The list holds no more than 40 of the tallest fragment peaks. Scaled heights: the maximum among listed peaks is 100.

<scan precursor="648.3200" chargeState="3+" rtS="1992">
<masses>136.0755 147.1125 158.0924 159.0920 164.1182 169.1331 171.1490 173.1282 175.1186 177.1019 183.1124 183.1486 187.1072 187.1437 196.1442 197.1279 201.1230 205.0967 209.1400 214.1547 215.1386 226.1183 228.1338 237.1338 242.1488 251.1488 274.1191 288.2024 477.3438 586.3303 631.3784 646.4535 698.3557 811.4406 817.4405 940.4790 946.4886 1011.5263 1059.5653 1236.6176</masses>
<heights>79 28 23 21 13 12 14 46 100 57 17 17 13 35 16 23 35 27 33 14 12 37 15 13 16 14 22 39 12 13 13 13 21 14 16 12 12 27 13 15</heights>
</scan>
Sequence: GFSLSDVPQ[Deamidated]AEISGEHLR [more likely than not]; GFSLSDVPQAEISGEHLR via the M+1 peak [less likely]
From protein: Glypican-1 (GPC1, P35052)
Residues: 43-60
Organism: Homo sapiens
Measured neutral mass: 1941.938 Da
Ions assigned (top candidate): y1 (175.1186); y2 (288.2024); y6 (698.3557); y7 (811.4406); y8 (940.4790); y9 (1011.5263); b2 (205.0967); y1-NH3 (158.0924); b3-H2O (274.1191); a2 (177.1019)

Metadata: The sample analysed here came from Homo sapiens. Recorded for this sample: material: urinary exosomes. Proteolysis: trypsin. Precursors were fragmented using HCD.